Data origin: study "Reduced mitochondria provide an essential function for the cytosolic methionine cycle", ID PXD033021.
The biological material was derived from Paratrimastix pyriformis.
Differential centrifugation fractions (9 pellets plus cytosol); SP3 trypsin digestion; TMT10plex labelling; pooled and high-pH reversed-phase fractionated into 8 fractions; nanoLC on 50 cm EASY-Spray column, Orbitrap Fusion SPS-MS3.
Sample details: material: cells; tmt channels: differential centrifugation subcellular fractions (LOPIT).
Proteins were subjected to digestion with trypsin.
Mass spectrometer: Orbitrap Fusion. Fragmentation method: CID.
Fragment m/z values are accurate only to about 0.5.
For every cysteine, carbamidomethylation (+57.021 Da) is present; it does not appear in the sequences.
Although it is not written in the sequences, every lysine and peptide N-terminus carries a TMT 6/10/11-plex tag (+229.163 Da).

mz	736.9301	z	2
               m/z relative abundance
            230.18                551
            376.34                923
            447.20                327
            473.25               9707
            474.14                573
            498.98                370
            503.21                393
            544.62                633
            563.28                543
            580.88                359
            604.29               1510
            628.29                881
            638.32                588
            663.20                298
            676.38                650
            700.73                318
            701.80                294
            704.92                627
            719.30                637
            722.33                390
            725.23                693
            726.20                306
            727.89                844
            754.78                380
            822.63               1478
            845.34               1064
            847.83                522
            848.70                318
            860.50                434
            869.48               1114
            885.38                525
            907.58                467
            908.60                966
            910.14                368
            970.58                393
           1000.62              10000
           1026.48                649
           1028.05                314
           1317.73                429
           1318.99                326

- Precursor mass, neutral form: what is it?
  1471.846 Da = 2 × (m/z − 1.00728).

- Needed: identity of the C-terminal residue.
  K, lysine.

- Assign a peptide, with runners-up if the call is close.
  SWTPAIDPK
Conf.: 0.99

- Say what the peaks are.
  b7 (1000.62) | y2 (473.25) | b3 (604.29) | y6 (869.48) | y1 (376.34) | p-18^2 (727.89) | y2 isotope (474.14) | b6 (885.38) | b2 (503.21) | y7 (970.58)

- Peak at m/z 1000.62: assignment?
  The m/z 1000.62 peak is b7, meaning the first 7 residues (SWTPAID), charge 1+.

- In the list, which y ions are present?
  y1, y2, y6 and y7.

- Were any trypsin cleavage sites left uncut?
  No missed sites.